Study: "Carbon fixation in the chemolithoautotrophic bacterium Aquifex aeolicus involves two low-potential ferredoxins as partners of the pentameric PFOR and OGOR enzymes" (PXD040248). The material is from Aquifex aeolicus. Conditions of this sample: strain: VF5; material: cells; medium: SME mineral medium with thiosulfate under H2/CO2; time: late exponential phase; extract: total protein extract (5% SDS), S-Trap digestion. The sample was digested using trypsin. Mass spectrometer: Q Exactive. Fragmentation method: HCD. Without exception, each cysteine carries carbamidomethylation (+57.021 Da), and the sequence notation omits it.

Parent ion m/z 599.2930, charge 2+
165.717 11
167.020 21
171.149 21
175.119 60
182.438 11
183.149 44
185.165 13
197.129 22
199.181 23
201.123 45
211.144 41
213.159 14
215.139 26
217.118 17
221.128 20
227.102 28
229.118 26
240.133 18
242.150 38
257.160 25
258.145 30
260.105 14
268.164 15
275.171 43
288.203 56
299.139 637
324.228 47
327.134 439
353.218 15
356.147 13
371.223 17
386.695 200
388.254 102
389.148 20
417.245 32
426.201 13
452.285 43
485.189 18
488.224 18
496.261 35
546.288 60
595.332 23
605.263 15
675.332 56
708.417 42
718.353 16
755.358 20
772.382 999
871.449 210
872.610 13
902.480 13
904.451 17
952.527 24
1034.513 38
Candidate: YYVPEEELR - 0.99
PTMs: none; Formula: C55H80N12O18; Calculated mass: 1196.5714 Da; Backbone bonds with an ion: 8 of 8; Protein: Phosphoribosylformylglycinamidine synthase subunit PurQ (purQ, O67190); Residues: 147-155; Species: Aquifex aeolicus; Measured neutral mass: 1196.571 Da; Residues whose order the peaks leave open: none
Matched peaks:
165.717 11 ?
167.020 21 ?
171.149 21 ?
175.119 60 y1
182.438 11 ?
183.149 44 ?
185.165 13 ?
197.129 22 int(VP)
199.181 23 ?
201.123 45 ?
211.144 41 ?
213.159 14 ?
215.139 26 ?
217.118 17 ?
221.128 20 ?
227.102 28 int(PE)
229.118 26 ?
240.133 18 ?
242.150 38 ?
257.160 25 ?
258.145 30 ?
260.105 14 ?
268.164 15 ?
275.171 43 ?
288.203 56 y2
299.139 637 a2
324.228 47 ?
327.134 439 b2
353.218 15 ?
356.147 13 int(PEE)
371.223 17 ?
386.695 200 y6 2+
388.254 102 ?
389.148 20 ?
417.245 32 y3
426.201 13 b3
452.285 43 ?
485.189 18 int(PEEE)
488.224 18 ?
496.261 35 ?
546.288 60 y4
595.332 23 ?
605.263 15 ?
675.332 56 y5
708.417 42 ?
718.353 16 ?
755.358 20 y6-NH3
772.382 999 y6
871.449 210 y7
872.610 13 ?
902.480 13 ?
904.451 17 ?
952.527 24 ?
1034.513 38 y8